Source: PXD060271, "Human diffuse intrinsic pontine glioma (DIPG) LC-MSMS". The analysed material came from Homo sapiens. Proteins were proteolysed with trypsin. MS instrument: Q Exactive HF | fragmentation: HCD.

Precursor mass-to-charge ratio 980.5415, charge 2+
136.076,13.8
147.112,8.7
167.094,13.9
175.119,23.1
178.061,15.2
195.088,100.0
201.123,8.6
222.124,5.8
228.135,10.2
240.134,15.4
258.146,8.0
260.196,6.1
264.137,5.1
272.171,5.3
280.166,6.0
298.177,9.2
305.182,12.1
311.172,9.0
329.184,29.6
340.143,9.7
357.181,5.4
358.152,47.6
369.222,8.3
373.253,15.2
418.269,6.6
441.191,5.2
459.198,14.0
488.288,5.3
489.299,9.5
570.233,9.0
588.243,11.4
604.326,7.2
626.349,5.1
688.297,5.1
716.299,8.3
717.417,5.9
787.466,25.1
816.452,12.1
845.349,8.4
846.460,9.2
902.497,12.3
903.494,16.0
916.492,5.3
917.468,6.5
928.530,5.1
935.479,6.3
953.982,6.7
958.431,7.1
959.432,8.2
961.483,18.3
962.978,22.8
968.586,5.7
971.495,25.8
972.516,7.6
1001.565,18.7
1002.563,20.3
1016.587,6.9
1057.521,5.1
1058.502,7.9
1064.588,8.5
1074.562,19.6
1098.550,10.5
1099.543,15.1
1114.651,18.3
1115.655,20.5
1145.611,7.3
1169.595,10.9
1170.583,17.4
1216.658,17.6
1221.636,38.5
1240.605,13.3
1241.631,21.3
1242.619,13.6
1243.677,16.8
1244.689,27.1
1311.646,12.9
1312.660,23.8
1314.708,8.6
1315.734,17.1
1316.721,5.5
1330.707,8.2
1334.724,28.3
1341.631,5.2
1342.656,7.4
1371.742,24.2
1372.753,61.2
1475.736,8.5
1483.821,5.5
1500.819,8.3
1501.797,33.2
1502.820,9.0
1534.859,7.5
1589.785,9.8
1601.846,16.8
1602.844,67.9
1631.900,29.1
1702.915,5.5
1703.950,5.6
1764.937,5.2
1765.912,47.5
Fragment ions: y1 +K (147.112) | y3 +GT (305.182) | y4 +I (418.269) | y5 +A (489.299) | y6 +D (604.326) | y7 +L (717.417) | y8 +E (846.460) | y9 +D (961.483) | y10 +I (1074.562) | y11 +F (1221.636) | y12 +I (1334.724) | y14 +SI (1534.859) | y15 +P (1631.900) | y15 2+ (816.452) | y16 +A (1702.915) | b2 +EK (258.146) | b3 +A (329.184) | b6 +PSI (626.349) | b11 (1243.677) | y10-NH3 (1057.521) | y12-H2O (1316.721) | b2-H2O (240.134) | b3-H2O (311.172) | internal PSI-H2O (280.166) | internal PSI (298.177)
Possible identities:
#1 EKAPSIIFIDELDAIGTK (99%)
Elemental formula: C89H146N20O29; Calculated monoisotopic mass: 1959.0565 Da; Mass error: +6.1 ppm; Share of listed intensity explained: 22%; Bonds covered: 14 of 17; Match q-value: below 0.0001; Source protein: 26S proteasome regulatory subunit 6A (PSMC3, P17980); Observed mass: 1959.068 Da